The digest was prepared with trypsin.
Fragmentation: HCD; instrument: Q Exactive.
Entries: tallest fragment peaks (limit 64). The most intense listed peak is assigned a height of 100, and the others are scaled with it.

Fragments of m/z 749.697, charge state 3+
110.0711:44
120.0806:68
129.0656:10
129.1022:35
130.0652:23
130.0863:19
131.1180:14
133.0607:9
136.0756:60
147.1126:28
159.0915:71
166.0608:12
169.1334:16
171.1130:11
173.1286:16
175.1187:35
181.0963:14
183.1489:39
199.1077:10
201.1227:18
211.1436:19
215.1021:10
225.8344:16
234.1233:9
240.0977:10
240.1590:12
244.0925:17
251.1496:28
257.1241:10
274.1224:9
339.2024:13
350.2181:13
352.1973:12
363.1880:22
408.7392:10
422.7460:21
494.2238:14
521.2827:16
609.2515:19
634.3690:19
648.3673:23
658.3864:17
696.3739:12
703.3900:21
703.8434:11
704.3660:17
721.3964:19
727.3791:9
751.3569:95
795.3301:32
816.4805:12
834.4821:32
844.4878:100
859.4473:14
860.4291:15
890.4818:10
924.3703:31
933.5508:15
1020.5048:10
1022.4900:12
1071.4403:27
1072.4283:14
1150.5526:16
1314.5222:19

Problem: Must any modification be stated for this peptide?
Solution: No reportable modification.

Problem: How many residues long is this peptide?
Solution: It has 19 residues.

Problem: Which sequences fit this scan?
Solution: IHVGNISLVDQFEWDMSEK
P(correct): 99%
Alternatives: n/a

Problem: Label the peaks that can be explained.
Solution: imm H 110.0711 | imm F 120.0806 | y1-H2O 129.1022 | y1-NH3 130.0863 | y1 147.1126 | imm W 159.0915 | internal IS-CO 173.1286 | internal IS 201.1227 | internal VD 215.1021 | internal DQ 244.0925 | b2 251.1496 | b3 350.2181 | b7-H2O++ 352.1973 | y3 363.1880 | b8-H2O++ 408.7392 | y4 494.2238 | b5 521.2827 | y5 609.2515 | b6 634.3690 | b7-H2O 703.3900 | b7-NH3 704.3660 | b7 721.3964 | y6 795.3301 | b8-H2O 816.4805 | b8 834.4821 | y7 924.3703 | b9 933.5508 | y8 1071.4403 | y10 1314.5222

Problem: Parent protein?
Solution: SWI/SNF-related matrix-associated actin-dependent regulator of chromatin subfamily B member 1 (SMARCB1, Q12824), residues 268 to 286.